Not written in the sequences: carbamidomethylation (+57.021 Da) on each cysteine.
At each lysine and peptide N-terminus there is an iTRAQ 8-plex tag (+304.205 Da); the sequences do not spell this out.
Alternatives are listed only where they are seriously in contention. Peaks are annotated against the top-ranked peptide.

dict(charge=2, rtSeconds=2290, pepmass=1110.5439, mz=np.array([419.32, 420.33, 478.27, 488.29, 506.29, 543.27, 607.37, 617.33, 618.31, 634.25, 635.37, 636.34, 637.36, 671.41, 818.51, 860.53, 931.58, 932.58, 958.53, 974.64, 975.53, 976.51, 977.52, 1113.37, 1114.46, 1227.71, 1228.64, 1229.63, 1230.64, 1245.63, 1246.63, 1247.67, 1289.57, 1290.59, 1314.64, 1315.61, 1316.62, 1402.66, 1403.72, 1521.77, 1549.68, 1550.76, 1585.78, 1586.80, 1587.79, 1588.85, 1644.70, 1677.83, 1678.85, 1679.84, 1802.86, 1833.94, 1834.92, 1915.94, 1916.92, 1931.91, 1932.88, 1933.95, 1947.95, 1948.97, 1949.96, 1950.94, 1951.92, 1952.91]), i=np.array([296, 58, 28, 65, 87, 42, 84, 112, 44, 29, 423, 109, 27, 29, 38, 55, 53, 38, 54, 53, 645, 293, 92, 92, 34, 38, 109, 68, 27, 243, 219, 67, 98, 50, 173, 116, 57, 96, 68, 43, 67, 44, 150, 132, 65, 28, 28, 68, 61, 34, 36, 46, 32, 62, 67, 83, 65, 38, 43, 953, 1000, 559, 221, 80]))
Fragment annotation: 419.32 [b1]; 420.33 [b1 isotope]; 478.27 [a2]; 488.29 [b2-H2O]; 506.29 [b2]; 543.27 [y5]; 607.37 [a3]; 617.33 [b3-H2O]; 635.37 [b3]; 636.34 [b3 isotope]; 671.41 [y6]; 818.51 [y7]; 860.53 [b5]; 931.58 [y8]; 932.58 [y8 isotope]; 958.53 [b6-NH3]; 975.53 [b6]; 976.51 [b6 isotope]; 1227.71 [y11-H2O]; 1228.64 [y11-NH3]; 1229.63 [y11-NH3 isotope]; 1245.63 [y11]; 1246.63 [y11 isotope]; 1289.57 [b9]; 1290.59 [b9 isotope]; 1402.66 [b10]; 1403.72 [b10 isotope]; 1521.77 [a11]; 1549.68 [b11]; 1550.76 [b11 isotope]; 1585.78 [y14]; 1586.80 [y14 isotope]; 1677.83 [b12]; 1678.85 [b12 isotope]; 1833.94 [b14]; 1834.92 [b14 isotope]; 1931.91 [b15-NH3]; 1932.88 [b15-NH3 isotope]; 1948.97 [b15]; 1949.96 [b15 isotope]
Suggested sequence: NSEPQDQGELFQGVDPR
Reliability: almost certain
Other possibilities: nothing close
Modifications: only the fixed ones; Molecular formula: C87[13C]7H146N27[15N]O34; Monoisotopic mass: 2219.0761 Da; Intensity explained: 75%; Residues whose order the peaks leave open: P4-Q5, Q7-E9, G13-V14, P16-R17

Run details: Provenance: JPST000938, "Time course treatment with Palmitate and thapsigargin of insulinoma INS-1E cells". The material is from Rattus rattus. Sample details: material: INS-1E insulinoma cells; strain: INS-1E. Protease: trypsin. Fragmentation was carried out by CID, with LTQ Orbitrap Velos as the instrument. Expect fragment mass errors of up to 0.5 m/z.